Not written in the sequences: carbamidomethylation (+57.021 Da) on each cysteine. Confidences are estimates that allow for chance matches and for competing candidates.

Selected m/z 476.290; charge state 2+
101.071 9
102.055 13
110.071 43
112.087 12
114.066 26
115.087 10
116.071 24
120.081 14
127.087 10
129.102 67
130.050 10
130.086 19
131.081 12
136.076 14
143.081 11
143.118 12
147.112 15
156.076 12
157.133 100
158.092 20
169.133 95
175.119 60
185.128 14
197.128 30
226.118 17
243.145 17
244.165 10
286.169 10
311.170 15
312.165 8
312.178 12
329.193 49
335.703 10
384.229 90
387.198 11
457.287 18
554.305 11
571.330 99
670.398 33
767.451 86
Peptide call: AIPVNKPGR
P(correct): 99%
Alternatives: none in contention
Chemical formula: C42H74N14O11 | Cleavages seen: 6 of 8 | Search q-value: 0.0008 | Observed mass: 950.565 Da | Order not fixed by the main ion series: A1-I2, P7-G8
Matched peaks:
imm. R-NH3	112.087
a(2)	157.133
y(1)-NH3	158.092
PV-CO internal	169.133
y(1)	175.119
b(2)	185.128
PV internal	197.128
NK internal	243.145
y(5)++	286.169
PVN internal	311.170
y(3)-NH3	312.165
y(3)	329.193
y(6)++	335.703
y(7)++	384.229
y(4)	457.287
y(5)-NH3	554.305
y(5)	571.330
y(6)	670.398
y(7)	767.451

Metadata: enzyme=trypsin.